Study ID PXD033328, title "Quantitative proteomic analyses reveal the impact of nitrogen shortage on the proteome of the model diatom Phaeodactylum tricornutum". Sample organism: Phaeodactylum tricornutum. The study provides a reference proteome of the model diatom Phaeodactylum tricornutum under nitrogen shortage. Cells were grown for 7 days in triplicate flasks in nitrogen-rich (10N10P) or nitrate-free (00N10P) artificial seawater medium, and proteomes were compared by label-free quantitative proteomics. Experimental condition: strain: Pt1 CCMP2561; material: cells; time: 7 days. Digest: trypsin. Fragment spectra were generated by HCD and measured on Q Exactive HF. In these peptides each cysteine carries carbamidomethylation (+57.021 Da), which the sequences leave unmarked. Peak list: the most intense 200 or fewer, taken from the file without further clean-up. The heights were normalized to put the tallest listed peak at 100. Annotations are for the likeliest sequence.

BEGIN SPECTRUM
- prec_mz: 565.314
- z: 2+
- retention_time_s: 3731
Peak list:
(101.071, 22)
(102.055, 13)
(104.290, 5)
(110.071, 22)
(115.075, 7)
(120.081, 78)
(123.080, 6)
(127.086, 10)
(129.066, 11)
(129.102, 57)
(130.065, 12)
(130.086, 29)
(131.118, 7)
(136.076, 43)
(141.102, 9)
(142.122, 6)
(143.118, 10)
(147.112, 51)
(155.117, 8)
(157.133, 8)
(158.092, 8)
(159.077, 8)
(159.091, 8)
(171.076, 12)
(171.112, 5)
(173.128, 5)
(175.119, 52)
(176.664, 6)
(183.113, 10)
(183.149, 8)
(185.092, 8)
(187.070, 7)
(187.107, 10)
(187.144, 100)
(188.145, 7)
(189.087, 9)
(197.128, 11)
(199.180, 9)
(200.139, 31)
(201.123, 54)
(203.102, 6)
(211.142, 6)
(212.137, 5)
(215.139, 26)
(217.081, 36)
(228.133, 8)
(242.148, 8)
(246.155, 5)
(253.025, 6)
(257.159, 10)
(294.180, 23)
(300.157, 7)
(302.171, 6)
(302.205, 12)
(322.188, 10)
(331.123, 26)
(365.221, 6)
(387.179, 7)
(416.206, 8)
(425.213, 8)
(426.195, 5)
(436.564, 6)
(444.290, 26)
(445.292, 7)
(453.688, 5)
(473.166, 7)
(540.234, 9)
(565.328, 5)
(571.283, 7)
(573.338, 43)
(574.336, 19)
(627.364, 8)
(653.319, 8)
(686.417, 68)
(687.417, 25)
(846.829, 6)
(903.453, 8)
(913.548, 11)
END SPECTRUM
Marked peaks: imm. E 102.055; y1-NH3 158.092; y1 175.119; a2 189.087; b2 217.081; y2-NH3 257.159; int IEG 300.157; b3 331.123; b4-H2O 426.195; y4 444.290; y4 iso1 445.292; y5 573.338; y5 iso1 574.336; y6 686.417; y6 iso1 687.417; y8 913.548
Assignment: TDNIIEGIVR
Probability correct: 0.99
Next best: n/a
PTMs: none | Molecular formula: C48H84N14O17 | Intensity explained: 28% | Bonds covered: 6 of 9 | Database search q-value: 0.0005 | Protein: V-type proton ATPase subunit C (PHATRDRAFT_55482, B7FTS7) | Precursor neutral mass: 1128.613 Da | Residues whose order the peaks leave open: T1-D2, G7-V9